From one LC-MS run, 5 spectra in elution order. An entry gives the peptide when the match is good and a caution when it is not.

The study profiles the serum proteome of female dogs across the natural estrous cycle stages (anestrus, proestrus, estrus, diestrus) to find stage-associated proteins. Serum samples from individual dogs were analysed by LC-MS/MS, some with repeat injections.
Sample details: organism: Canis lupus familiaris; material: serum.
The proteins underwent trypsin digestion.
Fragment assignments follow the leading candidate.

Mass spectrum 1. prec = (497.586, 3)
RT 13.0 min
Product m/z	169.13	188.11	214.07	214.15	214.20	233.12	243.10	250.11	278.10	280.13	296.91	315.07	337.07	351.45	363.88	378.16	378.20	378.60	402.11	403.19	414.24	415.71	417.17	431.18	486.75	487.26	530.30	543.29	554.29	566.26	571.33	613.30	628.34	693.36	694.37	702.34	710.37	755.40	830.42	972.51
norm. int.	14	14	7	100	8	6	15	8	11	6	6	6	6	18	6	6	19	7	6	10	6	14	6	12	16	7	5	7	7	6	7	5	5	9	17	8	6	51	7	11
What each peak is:
ion	m/z
y4	530.30
y5	693.36
y6	830.42
y6++	415.71
y8	972.51
y8++	486.75
y9++	543.29
Interpretation: AGNYLAAHYQNLR
Estimated confidence: high

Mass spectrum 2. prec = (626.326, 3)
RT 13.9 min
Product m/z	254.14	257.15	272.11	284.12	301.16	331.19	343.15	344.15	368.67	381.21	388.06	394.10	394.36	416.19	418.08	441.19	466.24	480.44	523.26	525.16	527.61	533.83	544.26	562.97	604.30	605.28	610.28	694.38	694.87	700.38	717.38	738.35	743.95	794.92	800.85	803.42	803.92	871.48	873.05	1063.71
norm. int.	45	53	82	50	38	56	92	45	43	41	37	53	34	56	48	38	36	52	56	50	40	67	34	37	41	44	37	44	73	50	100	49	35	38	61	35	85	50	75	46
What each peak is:
ion	m/z
y6	604.30
y13++	694.38
y15++	803.42
b7	717.38
y15-NH3++	794.92
b7-NH3	700.38
Interpretation: GDVAFVKDQTVLQNTGGK
Estimated confidence: low

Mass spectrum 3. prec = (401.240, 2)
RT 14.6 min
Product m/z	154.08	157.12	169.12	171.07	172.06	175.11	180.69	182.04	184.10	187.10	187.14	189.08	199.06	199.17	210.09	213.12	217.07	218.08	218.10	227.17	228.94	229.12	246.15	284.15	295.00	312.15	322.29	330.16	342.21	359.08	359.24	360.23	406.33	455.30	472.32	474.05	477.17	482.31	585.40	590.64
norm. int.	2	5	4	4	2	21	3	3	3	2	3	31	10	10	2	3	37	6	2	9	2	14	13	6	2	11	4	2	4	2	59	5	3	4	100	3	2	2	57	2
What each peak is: no ion series assigned
Interpretation: unassigned

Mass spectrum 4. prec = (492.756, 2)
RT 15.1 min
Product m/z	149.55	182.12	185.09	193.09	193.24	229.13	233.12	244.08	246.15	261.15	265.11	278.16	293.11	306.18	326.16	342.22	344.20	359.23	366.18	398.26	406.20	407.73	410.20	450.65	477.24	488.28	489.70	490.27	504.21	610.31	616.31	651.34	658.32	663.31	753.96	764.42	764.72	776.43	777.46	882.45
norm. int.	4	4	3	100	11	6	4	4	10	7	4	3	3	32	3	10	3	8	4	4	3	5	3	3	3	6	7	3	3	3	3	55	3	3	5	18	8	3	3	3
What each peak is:
ion	m/z
y2	261.15
y4	488.28
b2	185.09
b7	610.31
Interpretation: SPGGTPLNNK
Estimated confidence: fairly high

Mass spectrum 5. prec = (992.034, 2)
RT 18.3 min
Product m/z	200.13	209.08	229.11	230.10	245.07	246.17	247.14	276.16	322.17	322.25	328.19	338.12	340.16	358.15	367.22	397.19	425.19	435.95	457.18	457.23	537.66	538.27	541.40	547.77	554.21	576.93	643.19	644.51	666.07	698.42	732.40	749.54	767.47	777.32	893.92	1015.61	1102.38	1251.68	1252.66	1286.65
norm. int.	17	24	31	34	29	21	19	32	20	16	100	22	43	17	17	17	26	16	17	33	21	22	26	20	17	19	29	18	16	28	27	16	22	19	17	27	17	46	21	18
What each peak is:
ion	m/z
y6	698.42
y11	1251.68
b3	328.19
b4	457.23
b6	732.40
PQN internal	340.16
Interpretation: VLDEFKPLVDEPQNLVK
Estimated confidence: fairly high